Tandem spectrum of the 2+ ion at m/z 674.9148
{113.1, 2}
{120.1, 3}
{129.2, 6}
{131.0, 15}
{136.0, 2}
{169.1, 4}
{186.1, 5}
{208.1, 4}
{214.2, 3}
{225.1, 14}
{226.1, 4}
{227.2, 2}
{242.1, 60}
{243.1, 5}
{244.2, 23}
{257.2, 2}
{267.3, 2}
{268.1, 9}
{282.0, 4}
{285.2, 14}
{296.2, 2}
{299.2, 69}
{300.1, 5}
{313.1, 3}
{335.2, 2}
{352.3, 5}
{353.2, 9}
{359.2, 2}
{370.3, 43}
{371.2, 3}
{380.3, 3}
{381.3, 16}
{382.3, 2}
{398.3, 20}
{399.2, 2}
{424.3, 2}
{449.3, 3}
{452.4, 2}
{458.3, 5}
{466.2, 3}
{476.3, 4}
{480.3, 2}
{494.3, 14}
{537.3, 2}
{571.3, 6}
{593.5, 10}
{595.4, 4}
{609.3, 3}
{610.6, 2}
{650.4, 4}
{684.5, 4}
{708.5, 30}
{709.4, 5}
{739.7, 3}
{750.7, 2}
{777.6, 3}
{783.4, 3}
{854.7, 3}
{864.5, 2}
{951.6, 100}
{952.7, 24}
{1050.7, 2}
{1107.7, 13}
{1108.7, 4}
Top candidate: LQGVPAVLIVDPK, 0.99
PTMs: none; Calculated mass: 1347.8126 Da; Precursor mass error: +1.8 ppm; Share of listed intensity explained: 68%; Source protein: Thioredoxin family protein (N4G62_15365, A0ABU5LU14); Residues: 125-137; Neutral mass: 1347.815 Da; Order not shown by the fragments: L1-Q2, P12-K13
Matched peaks: y2 244.2 | y3 359.2 | y4 458.3 | y5 571.3 | y6 684.5 | y7 783.4 | y8 854.7 | y9 951.6 | y9^2 476.3 | y10 1050.7 | y11 1107.7 | b2 242.1 | b3 299.2 | b4 398.3 | y1-18 129.2 | b2-17 225.1 | b4-18 380.3 | b4-17 381.3 | a2 214.2 | a4 370.3 | b4-17 isotope 382.3 | b4 isotope 399.2 | y9 isotope 952.7 | y11 isotope 1108.7

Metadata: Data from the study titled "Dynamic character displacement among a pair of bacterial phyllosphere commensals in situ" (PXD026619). The study's record names Rhizobium sp. Leaf68 and Sphingomonas sp. Leaf257. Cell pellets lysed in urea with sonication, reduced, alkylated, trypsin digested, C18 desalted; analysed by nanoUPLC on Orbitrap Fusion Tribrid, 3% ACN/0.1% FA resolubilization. Cleaved with trypsin. The mass spectrometer used was Orbitrap Fusion, with HCD as the fragmentation method. Fragment m/z values are accurate only to about 0.5.